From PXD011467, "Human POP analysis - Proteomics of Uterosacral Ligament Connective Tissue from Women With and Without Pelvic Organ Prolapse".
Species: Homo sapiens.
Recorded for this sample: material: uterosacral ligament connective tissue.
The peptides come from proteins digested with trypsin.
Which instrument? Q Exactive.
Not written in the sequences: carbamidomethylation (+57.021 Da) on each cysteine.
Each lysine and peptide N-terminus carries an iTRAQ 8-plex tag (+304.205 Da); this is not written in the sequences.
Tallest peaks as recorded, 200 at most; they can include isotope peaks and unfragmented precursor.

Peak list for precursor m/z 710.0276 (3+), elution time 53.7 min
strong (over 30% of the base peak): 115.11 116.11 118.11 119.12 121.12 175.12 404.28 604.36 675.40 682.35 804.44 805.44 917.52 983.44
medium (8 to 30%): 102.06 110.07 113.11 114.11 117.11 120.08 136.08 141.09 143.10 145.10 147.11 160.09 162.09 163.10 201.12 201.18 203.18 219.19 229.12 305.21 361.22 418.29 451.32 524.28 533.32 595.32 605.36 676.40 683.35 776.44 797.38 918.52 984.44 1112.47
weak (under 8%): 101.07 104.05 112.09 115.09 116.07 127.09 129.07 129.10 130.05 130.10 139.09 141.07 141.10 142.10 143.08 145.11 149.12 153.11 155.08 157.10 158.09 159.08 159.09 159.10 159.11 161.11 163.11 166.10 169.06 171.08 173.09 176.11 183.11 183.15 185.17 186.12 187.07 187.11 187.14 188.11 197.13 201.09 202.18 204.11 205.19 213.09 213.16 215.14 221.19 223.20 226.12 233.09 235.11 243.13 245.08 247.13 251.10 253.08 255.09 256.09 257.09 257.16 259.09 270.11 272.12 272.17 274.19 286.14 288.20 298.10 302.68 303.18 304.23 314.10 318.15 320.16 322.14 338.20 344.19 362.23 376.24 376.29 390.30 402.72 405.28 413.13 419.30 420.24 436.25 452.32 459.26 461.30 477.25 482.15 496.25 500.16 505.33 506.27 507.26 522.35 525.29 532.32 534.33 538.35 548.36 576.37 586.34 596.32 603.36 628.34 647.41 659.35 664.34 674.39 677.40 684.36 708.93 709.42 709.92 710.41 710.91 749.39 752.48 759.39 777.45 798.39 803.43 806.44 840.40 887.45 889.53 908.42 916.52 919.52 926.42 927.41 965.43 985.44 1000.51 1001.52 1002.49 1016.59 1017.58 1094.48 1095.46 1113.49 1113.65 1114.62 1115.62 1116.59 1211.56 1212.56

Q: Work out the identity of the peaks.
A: y1 +R (175.12), y2 +V (274.19), y3 +S (361.22), y4 +Y (524.28), y5 +A (595.32), y6 +S (682.35), y7 +D (797.38), y8 +E (926.42), y9 +G (983.44), y11 +VE (1211.56), b1 +V (404.28), b2 +E (533.32), b3 +A (604.36), b4 +A (675.40), b5 +E (804.44), b6 +I (917.52), b7 +V (1016.59), y1-NH3 (158.09), y2-NH3 (257.16), y3-NH3 (344.19), y4-H2O (506.27), y4-NH3 (507.26), y6-H2O (664.34), y8-H2O (908.42), y9-H2O (965.43), y10-H2O (1094.48), y10-NH3 (1095.46), a1 (376.29), a2 (505.33), a3 (576.37), a4 (647.41), a5 (776.44), a6 (889.53), int AA-CO (115.09), int SA-H2O (141.07), int AA (143.08), int SA (159.08), int SV-CO (159.11), int EG-H2O (169.06), int EA-CO (173.09), int IV-CO (185.17), int EG (187.07), int SV (187.11), int EA (201.09), int VE-CO (201.12), int IV (213.16), int EI-CO (215.14), int VE (229.12), int YS-H2O (233.09), int AY (235.11), int EI (243.13), int ED (245.08), int YS (251.10), int EAA (272.12), int VEG (286.14), int SAY (322.14), Imm-E (102.06), Imm-R-NH3 (112.09), Imm-Y (136.08), reporter ion (113.11), reporter ion (114.11), reporter ion (115.11), reporter ion (116.11), reporter ion (117.11), reporter ion (118.11), reporter ion (119.12), reporter ion (121.12), b1 isotope (405.28), y4 isotope (525.29), b2 isotope (534.33), y5 isotope (596.32), b3 isotope (605.36), b4 isotope (676.40), b4 2nd isotope (677.40), y6 isotope (683.35), y6 2nd isotope (684.36), a5 isotope (777.45), y7 isotope (798.39), b5 isotope (805.44), b5 2nd isotope (806.44), b6 isotope (918.52), b6 2nd isotope (919.52), y9 isotope (984.44), y11 isotope (1212.56)

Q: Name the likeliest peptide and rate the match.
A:
#1 VEAAEIVEGEDSAYSVR 99%

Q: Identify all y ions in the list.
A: y1, y2, y3, y4, y5, y6, y7, y8, y9 and y11.